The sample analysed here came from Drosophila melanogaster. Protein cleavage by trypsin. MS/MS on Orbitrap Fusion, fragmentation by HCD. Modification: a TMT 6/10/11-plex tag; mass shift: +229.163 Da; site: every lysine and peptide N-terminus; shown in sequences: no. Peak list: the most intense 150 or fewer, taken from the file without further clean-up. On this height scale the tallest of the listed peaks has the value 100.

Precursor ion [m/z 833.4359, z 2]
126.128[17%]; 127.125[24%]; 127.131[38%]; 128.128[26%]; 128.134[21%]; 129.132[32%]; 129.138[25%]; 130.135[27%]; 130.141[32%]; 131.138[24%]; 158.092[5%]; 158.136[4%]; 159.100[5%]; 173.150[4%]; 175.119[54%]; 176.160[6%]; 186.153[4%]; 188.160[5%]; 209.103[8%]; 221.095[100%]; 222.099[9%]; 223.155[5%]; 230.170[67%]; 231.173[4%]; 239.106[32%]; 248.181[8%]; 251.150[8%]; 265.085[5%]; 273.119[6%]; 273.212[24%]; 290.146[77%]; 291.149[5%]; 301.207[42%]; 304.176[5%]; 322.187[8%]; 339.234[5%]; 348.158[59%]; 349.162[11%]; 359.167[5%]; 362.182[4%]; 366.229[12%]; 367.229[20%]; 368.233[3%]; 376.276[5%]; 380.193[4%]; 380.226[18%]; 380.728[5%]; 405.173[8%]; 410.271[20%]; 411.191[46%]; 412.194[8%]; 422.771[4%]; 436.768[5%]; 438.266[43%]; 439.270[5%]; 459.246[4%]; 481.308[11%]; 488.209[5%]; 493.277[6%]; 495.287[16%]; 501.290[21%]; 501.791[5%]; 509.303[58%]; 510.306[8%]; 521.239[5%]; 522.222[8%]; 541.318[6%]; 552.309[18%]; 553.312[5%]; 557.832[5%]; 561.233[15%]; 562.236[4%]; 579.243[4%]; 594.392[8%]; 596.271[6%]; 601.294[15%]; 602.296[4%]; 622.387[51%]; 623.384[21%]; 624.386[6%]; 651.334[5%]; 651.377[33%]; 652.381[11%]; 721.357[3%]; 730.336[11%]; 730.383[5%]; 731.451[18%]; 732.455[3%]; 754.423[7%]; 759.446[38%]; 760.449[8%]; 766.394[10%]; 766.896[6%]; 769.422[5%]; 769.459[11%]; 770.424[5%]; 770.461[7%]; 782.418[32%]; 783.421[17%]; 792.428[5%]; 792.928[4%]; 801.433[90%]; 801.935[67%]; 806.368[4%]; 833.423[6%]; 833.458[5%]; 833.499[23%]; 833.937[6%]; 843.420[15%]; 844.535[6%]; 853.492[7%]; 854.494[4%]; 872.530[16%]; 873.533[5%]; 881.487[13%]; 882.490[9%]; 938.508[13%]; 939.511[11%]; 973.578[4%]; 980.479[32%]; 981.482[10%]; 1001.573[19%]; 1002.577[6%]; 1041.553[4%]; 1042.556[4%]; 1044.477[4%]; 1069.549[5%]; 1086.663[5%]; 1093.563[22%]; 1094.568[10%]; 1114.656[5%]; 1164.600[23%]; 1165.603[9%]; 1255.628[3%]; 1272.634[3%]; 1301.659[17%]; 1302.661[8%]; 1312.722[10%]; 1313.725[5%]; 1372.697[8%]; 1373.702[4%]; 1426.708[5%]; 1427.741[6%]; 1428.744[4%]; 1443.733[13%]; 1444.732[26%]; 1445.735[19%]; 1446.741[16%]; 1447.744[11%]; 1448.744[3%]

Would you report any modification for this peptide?
Yes, specifically oxidation on M9.

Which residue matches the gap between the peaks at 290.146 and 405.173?
Gap: 115.027 | Match: aspartate (D) | Residue mass: 115.027

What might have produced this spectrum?
AHALHIELM[+15.9949]DDR, near certain, 99%

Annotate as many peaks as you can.
reporter ion 126.128, reporter ion 127.125, reporter ion 127.131, reporter ion 128.128, reporter ion 128.134, reporter ion 129.132, reporter ion 129.138, reporter ion 130.135, reporter ion 130.141, reporter ion 131.138, y1-NH3 158.092, y1 175.119, intact tag 230.170, intact tag isotope 231.173, y2-NH3 273.119, a1 273.212, y2 290.146, y2 isotope 291.149, b1 301.207, int HAL 322.187, int HIE-H2O 362.182, int HIE 380.193, y3 405.173, a2 410.271, b6^2+ 436.768, b2 438.266, b2 isotope 439.270, int HALH 459.246, a3 481.308, y4-CH4SO 488.209, int LHIE 493.277, b7^2+ 501.290, b7^2+ isotope 501.791, b3 509.303, b3 isotope 510.306, b8^2+ 557.832, a4 594.392, y5-CH4SO 601.294, y5-CH4SO isotope 602.296, b4 622.387, y6-CH4SO 730.336, a5 731.451, a5 isotope 732.455, b5 759.446, b5 isotope 760.449, precursor-CH4SO^2+ 801.433, precursor-CH4SO^2+ isotope 801.935, y7-CH4SO 843.420, a6 844.535, b6 872.530, b6 isotope 873.533, a7 973.578, y8-CH4SO 980.479, y8-CH4SO isotope 981.482, b7 1001.573, b7 isotope 1002.577, y8 1044.477, a8 1086.663, y9-CH4SO 1093.563, y9-CH4SO isotope 1094.568, b8 1114.656, y10-CH4SO 1164.600, y10-CH4SO isotope 1165.603, y11-CH4SO 1301.659, y11-CH4SO isotope 1302.661, b10-CH4SO 1312.722, b10-CH4SO isotope 1313.725, b11-CH4SO 1427.741, b11-CH4SO isotope 1428.744

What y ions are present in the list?
y1, y2, y3 and y8.

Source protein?
Paramyosin, short form (Prm, P35416), residues 231 to 242.

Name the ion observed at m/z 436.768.
m/z 436.768 corresponds to b6^2+, i.e. the first 6 residues (AHALHI), charge 2+.

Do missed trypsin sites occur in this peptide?
None were missed.